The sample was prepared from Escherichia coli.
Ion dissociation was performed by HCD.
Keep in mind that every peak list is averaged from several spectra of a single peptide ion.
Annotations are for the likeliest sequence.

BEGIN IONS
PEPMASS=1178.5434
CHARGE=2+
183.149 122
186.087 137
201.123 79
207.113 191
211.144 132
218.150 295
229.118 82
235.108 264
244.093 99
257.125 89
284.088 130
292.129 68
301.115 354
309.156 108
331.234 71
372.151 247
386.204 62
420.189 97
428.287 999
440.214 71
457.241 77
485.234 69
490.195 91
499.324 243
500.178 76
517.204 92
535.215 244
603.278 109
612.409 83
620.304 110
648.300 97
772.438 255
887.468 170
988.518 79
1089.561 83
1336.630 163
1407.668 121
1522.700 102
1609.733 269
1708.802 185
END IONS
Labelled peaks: 218.150: y2, 331.234: y3, 428.287: y4, 499.324: y5, 612.409: y6, 772.438: y7, 887.468: y8, 988.518: y9, 1089.561: y10, 1336.630: y12, 1407.668: y13, 1522.700: y14, 1609.733: y15, 1708.802: y16, 235.108: b2, 292.129: b3, 420.189: b4, 535.215: b5, 648.300: b6, 201.123: y2-NH3, 517.204: b5-H2O, 207.113: a2, 620.304: a6, 183.149: internal PL-CO, 186.087: internal GQ, 211.144: internal PL, 229.118: internal DI, 244.093: internal QD, 257.125: internal AGQ, 301.115: internal GQD, 372.151: internal AGQD, 490.195: internal TN(+0.98)C(+57.02)L
Rank 1: YAGQDIVSN(+0.98)ASC(+57.02)TTN(+0.98)C(+57.02)LAPLAK
Match probability: 99%
Alternative assignments: n/a
Modifications: deamidation on N9, carbamidomethylation on C12, deamidation on N15 and carbamidomethylation on C16
Backbone bonds with an ion: 18 of 21
Organism: Escherichia coli